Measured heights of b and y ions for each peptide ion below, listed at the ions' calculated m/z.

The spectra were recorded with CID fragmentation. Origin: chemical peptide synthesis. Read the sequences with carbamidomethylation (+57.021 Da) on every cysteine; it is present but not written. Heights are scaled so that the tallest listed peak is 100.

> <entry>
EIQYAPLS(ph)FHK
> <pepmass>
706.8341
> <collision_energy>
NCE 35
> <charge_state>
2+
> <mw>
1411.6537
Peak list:
243.134 [2.0%] (b2)
284.172 [5.0%] (y2)
356.165 [8.0%] (y5++)
371.193 [14.0%] (b3)
404.691 [8.0%] (y6++)
431.240 [7.0%] (y3)
440.210 [3.0%] (y7++)
521.742 [7.0%] (y8++)
534.256 [20.0%] (b4)
585.771 [14.0%] (y9++)
598.238 [7.0%] (y4)
605.293 [41.0%] (b5)
633.781 [2.0%] (b10++)
642.313 [100.0%] (y10++)
702.346 [1.0%] (b6)
711.323 [5.0%] (y5)
808.375 [86.0%] (y6)
815.430 [6.0%] (b7)
879.412 [37.0%] (y7)
982.428 [2.0%] (b8)
1042.476 [17.0%] (y8)
1170.534 [2.0%] (y9)
1266.555 [2.0%] (b10)

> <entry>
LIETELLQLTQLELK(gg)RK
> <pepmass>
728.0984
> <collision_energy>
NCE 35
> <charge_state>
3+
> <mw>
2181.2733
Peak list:
227.175 [8.0%] (b2)
329.722 [1.0%] (y4++)
356.218 [5.0%] (b3)
450.785 [2.0%] (y6++)
457.266 [2.0%] (b4)
514.814 [4.0%] (y7++)
565.338 [7.0%] (y8++)
586.308 [5.0%] (b5)
621.880 [9.0%] (y9++)
658.436 [2.0%] (y4)
685.909 [29.0%] (y10++)
699.392 [8.0%] (b6)
742.451 [31.0%] (y11++)
798.993 [35.0%] (y12++)
812.476 [4.0%] (b7)
863.515 [24.0%] (y13++)
914.039 [23.0%] (y14++)
940.535 [1.0%] (b8)
978.560 [100.0%] (y15++)
1035.102 [8.0%] (y16++)

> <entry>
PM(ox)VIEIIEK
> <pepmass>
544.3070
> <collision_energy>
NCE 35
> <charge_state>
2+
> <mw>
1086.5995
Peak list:
245.095 [42.2%] (b2)
251.665 [1.6%] (y4++)
276.155 [9.4%] (y2)
316.187 [4.7%] (y5++)
344.164 [23.4%] (b3)
372.729 [14.1%] (y6++)
389.239 [10.9%] (y3)
422.263 [3.1%] (y7++)
457.248 [17.2%] (b4)
495.781 [9.4%] (y8++)
502.324 [25.0%] (y4)
586.291 [17.2%] (b5)
631.366 [25.0%] (y5)
699.375 [23.4%] (b6)
744.450 [53.1%] (y6)
812.459 [15.6%] (b7)
843.519 [100.0%] (y7)
941.501 [9.4%] (b8)
990.554 [17.2%] (y8)